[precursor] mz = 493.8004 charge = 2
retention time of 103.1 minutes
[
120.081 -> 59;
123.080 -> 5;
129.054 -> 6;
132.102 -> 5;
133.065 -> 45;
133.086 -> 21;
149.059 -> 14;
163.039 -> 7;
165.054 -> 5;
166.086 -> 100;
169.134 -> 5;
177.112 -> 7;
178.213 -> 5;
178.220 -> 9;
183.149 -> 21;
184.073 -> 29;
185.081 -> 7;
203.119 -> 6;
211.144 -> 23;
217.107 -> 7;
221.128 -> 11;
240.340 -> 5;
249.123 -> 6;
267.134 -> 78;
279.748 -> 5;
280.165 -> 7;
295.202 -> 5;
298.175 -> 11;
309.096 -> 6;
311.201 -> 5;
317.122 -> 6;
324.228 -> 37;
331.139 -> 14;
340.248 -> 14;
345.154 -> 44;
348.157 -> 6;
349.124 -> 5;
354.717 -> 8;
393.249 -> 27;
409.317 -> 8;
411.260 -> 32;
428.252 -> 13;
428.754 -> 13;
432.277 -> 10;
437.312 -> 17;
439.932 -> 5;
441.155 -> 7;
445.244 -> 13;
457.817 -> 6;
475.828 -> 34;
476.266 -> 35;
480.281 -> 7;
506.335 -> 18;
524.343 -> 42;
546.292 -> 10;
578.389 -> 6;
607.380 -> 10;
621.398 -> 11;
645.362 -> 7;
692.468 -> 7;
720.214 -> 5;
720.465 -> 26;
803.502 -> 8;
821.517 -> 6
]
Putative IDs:
* LPLLSPVTF [highly likely]
* PLLLSPVTF [less likely]
The order of two neighbouring residues is in doubt.
Modifications: none
Elemental formula: C49H79N9O12
Precursor error: +1.4 ppm
Explained intensity: 53%
Cleavages seen: 7 of 8
Protein match: Cdc42 effector protein 3 (CDC42EP3, Q9UKI2)
Taxon: Homo sapiens
Neutral mass: 985.586 Da
Explained peaks, assuming the first: y1 = 166.086, y2 = 267.134, b2 = 211.144, b3 = 324.228, b4 = 437.312, b5 = 524.343, b6 = 621.398, b7 = 720.465, b8 = 821.517, y2-H2O = 249.123, y4-H2O = 445.244, y6-H2O = 645.362, b5-H2O = 506.335, b8-H2O = 803.502, a2 = 183.149, a4 = 409.317, a7 = 692.468, int(LSP-H2O) = 280.165, int(LSP) = 298.175, int(PLLS) = 411.260, int(PLLSPV) = 607.380, imm. F = 120.081

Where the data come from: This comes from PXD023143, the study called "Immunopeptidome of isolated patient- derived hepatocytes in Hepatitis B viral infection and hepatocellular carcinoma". The sample was obtained from Homo sapiens. Conditions of this sample: extract: HLA-I bound peptides (immunoprecipitation). The spectra come from peptides that were not subjected to protease digestion. The instrument in this experiment was Orbitrap Fusion Lumos; ions were fragmented by HCD.